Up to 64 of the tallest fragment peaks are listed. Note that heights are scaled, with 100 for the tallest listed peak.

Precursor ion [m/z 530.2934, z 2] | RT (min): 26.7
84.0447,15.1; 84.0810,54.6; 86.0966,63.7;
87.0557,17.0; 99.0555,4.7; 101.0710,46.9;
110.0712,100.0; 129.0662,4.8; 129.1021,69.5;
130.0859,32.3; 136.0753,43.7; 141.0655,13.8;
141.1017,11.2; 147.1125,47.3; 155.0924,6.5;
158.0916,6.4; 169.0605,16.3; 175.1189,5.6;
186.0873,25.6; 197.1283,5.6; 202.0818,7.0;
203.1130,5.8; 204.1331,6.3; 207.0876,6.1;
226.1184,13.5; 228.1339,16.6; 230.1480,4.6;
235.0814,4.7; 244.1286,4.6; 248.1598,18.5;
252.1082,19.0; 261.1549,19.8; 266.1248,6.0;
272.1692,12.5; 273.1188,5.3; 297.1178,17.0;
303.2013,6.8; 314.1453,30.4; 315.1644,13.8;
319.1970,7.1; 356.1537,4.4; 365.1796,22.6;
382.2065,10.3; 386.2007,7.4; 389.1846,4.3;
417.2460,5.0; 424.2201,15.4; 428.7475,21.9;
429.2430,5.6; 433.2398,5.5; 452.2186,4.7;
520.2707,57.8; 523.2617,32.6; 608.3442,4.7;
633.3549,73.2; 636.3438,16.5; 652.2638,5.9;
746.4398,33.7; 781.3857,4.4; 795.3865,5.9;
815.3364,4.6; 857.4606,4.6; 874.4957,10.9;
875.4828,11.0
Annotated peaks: {"Imm-Q-NH3": 84.0447, "Imm-K-NH3": 84.0810, "Imm-L/I": 86.0966, "Imm-N": 87.0557, "Imm-Q": 101.0710, "y1-H2O": 129.1021, "y1-NH3": 130.0859, "y1": 147.1125, "a2": 158.0916, "b2-NH3": 169.0605, "b2": 186.0873, "int(SN)": 202.0818, "y2-H2O": 230.1480, "y2": 248.1598, "int(SNA)": 273.1188, "b3-NH3": 297.1178, "b3": 314.1453, "int(ISN)": 315.1644, "y3": 319.1970, "int(ISNA)": 386.2007, "y8-H2O++": 428.7475, "y8-NH3++": 429.2430, "y4": 433.2398, "y5": 520.2707, "y6": 633.3549, "y7": 746.4398, "y8": 874.4957}
Leading candidate: ANQIISNATK, very high
Modifications: none | Formula: C44H78N14O16 | Monoisotopic mass: 1058.5720 Da | Cleavages seen: 8 of 9 | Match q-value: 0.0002 | Protein: Phosphoacetylglucosamine mutase (MEDL_64208, A0A8S3VCR9) | Protein positions: 433-442 | Species: Mytilus edulis | Observed mass: 1058.572 Da

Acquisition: The sample analysed here came from Mytilus edulis. Sample conditions: material: digestive gland mitochondria; extract: phosphoprotein enrichment; treatment: normoxic control. Cleavage enzyme: trypsin. Instrument = Q Exactive.